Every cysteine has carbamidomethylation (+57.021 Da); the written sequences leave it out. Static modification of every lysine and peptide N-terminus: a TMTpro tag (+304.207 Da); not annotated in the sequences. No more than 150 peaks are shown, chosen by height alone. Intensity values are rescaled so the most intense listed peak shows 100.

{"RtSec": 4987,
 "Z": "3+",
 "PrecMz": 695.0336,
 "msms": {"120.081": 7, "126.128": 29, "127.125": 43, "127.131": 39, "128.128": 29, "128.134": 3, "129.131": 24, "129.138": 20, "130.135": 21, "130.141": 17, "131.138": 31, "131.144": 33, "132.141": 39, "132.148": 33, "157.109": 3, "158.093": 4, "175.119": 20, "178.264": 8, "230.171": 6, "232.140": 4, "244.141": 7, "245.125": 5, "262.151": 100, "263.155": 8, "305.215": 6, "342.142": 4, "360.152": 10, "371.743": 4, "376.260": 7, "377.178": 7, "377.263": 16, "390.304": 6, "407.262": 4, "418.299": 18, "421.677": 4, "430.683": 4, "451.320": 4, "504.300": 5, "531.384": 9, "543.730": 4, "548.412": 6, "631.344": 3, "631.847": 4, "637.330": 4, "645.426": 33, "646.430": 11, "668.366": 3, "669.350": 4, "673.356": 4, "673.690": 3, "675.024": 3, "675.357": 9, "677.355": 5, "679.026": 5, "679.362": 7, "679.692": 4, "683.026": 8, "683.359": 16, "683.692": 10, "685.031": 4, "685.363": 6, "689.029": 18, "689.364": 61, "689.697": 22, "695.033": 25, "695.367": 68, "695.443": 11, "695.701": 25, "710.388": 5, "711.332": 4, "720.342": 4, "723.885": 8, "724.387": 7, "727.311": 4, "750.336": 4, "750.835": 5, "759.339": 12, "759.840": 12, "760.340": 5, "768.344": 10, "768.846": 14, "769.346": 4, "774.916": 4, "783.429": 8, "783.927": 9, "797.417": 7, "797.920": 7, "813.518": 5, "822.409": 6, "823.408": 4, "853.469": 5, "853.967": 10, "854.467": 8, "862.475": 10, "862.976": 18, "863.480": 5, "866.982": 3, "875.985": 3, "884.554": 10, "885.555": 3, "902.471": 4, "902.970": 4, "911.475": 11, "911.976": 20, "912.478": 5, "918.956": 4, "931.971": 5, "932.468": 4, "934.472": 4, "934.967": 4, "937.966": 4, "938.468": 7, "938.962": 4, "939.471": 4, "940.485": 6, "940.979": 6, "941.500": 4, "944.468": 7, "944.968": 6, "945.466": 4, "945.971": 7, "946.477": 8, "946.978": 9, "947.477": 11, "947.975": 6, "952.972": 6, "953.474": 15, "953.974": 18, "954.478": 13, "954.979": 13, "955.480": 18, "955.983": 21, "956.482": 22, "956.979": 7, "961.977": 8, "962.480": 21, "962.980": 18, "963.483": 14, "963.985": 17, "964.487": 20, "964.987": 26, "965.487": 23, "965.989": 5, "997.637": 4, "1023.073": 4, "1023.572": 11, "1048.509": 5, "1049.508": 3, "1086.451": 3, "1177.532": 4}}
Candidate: ILNPAAIPEGQFIDSR with a calcium ion in place of two protons (+37.947 Da); the site is not settled
P(correct): 0.90
Observed mass: 2082.079 Da
Fragment matches: 120.08 = imm. F; 126.13 = reporter; 127.13 = reporter; 127.13 = reporter; 128.13 = reporter; 128.13 = reporter; 129.13 = reporter; 129.14 = reporter; 130.14 = reporter; 130.14 = reporter; 131.14 = reporter; 131.14 = reporter; 132.14 = reporter; 132.15 = reporter; 157.11 = y1-H2O; 158.09 = y1-NH3; 175.12 = y1; 244.14 = y2-H2O; 245.13 = y2-NH3; 262.15 = y2; 263.16 = y2 13C; 305.22 = intact tag; 360.15 = y3-NH3; 377.18 = y3; 390.30 = a1; 418.30 = b1; 531.38 = b2; 543.73 = y9++; 637.33 = y5; 645.43 = b3; 646.43 = b3 13C; 689.03 = precursor-H2O+++; 689.36 = precursor-NH3+++; 689.70 = precursor-NH3+++ 13C; 695.03 = precursor+++; 768.34 = y14-NH3++; 768.85 = y14-NH3++ 13C; 769.35 = y14-NH3++ 13C2; 813.52 = b5; 822.41 = y7; 823.41 = y7 13C; 884.55 = b6; 885.56 = b6 13C; 997.64 = b7; 1086.45 = y9

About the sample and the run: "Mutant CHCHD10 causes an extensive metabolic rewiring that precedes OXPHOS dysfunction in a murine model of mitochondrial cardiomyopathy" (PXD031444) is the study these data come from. organism=Mus musculus. Recorded for this sample: material: heart. Proteins were digested with trypsin. MS2 spectra: HCD, acquired on Orbitrap Fusion Lumos.